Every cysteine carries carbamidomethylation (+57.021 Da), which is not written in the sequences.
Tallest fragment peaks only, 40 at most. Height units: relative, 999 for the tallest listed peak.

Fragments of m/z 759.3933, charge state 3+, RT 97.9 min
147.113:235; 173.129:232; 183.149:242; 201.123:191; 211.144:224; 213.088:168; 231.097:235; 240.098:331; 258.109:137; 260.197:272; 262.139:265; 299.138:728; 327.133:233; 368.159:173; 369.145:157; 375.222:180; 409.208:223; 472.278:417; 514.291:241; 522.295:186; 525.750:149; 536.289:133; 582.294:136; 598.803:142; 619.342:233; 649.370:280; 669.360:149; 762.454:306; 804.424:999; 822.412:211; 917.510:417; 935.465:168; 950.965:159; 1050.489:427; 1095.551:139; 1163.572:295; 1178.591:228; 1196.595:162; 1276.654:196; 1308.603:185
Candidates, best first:
- LVDHALISMDTYLGQFPDIK: 99%
Error: +1.0 ppm | Share of listed intensity explained: 46% | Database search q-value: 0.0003 | From protein: Myc box-dependent-interacting protein 1 (bin1a, A0A8M3B2G2) | Residues: 119-138
Peak annotations: 147.113 (y1 +K); 260.197 (y2 +I); 375.222 (y3 +D); 472.278 (y4 +P); 619.342 (y5 +F); 804.424 (y7 +GQ); 917.510 (y8 +L); 536.289 (b5); 649.370 (b6 +L); 762.454 (b7 +I); 1095.551 (b10 +SMD); 1196.595 (b11 +T); 598.803 (b11++); 1178.591 (b11-H2O); 173.129 (IS-CO internal); 201.123 (IS internal); 213.088 (PD internal)

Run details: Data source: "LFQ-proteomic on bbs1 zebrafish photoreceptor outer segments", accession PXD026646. In terms of species, the sample is from Danio rerio. Conditions of this sample: material: photoreceptor outer segments (retina); genotype: wild type sibling; time: adult, 5 months; extract: sucrose gradient enriched outer segments. The proteins were cleaved with trypsin. The spectra come from Q Exactive HF, and fragmentation was by HCD.